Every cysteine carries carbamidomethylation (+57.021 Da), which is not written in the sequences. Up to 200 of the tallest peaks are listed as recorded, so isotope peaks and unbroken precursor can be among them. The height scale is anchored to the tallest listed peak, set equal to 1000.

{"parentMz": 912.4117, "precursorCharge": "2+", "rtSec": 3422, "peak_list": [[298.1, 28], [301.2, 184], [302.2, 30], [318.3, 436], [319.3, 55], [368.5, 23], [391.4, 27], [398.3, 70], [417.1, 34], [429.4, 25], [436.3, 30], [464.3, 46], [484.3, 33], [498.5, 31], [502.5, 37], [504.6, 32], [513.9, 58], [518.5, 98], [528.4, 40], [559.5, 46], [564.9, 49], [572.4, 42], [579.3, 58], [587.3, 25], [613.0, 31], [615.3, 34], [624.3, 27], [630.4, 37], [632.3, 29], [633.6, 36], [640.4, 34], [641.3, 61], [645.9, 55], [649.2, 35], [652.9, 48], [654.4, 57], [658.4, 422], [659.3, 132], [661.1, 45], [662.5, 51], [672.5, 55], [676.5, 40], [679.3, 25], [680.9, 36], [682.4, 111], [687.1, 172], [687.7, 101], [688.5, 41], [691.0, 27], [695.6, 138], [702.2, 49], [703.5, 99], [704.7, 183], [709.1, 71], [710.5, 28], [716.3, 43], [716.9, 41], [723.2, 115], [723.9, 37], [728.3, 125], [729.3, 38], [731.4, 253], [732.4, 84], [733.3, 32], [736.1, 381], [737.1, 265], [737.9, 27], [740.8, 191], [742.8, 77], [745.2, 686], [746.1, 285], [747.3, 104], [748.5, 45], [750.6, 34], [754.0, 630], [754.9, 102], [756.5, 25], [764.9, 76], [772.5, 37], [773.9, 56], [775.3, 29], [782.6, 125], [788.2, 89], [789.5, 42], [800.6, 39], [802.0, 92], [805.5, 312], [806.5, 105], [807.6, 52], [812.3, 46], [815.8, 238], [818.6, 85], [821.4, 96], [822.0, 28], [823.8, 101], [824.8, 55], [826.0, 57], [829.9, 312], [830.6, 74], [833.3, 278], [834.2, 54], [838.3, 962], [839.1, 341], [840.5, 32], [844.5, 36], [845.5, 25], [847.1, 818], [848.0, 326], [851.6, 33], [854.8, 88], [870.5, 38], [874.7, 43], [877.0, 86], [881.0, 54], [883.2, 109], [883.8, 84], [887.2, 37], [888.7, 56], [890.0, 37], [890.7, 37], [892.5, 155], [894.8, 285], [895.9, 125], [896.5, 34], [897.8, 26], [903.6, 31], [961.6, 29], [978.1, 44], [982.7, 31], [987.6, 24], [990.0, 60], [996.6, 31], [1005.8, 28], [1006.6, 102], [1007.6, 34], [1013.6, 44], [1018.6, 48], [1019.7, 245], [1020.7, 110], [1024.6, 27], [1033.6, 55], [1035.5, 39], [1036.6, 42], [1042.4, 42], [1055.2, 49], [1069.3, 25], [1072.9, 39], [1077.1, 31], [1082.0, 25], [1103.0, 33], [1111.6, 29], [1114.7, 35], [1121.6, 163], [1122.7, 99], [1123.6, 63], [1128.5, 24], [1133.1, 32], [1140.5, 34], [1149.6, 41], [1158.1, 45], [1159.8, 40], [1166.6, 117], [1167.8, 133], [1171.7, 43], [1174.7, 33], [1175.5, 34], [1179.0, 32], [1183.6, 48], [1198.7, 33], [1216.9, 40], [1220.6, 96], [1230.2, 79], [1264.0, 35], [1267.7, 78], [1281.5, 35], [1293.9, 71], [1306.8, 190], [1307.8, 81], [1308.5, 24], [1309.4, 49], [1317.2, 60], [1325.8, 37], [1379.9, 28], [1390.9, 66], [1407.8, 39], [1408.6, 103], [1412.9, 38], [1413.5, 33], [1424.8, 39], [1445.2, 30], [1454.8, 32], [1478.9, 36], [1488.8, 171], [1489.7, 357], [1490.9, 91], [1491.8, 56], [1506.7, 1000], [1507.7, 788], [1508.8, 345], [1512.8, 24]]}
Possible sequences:
- CHNFVFSNDGQTVWL (prob. 0.99)
Modifications: only the fixed ones; Formula: C82H114N22O24S; Theoretical neutral mass: 1822.8097 Da; Intensity explained: 35%; Order not fixed by the main ion series: C1-H2, F4-V5, G10-Q11
Fragment matches: 298.1 [b2] | 318.3 [y2] | 518.5 [y4] | 630.4 [a5] | 640.4 [b5-18] | 641.3 [b5-17] | 658.4 [b5] | 659.3 [b5 13C] | 703.5 [y6] | 754.0 [b13^2] | 788.2 [b6-17] | 805.5 [b6] | 806.5 [b6 13C] | 818.6 [y7] | 847.1 [b14^2] | 892.5 [b7] | 1006.6 [b8] | 1007.6 [b8 13C] | 1019.7 [y9] | 1020.7 [y9 13C] | 1121.6 [b9] | 1122.7 [b9 13C] | 1166.6 [y10] | 1306.8 [b11] | 1307.8 [b11 13C] | 1407.8 [b12] | 1412.9 [y12] | 1488.8 [b13-18] | 1489.7 [b13-17] | 1490.9 [b13-17 13C] | 1506.7 [b13] | 1507.7 [b13 13C]

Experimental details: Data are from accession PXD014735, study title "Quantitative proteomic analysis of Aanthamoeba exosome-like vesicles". The sample comes from Acanthamoeba castellanii. The sample: strain: ATCC 30010; material: extracellular vesicles from culture supernatant; medium: PYG medium (proteose peptone yeast extract glucose); extract: exosome-like vesicle protein, trypsin digest, desalted. For digestion, trypsin was used. Acquired on LTQ Orbitrap with CID. Fragment tolerance: 0.5 m/z.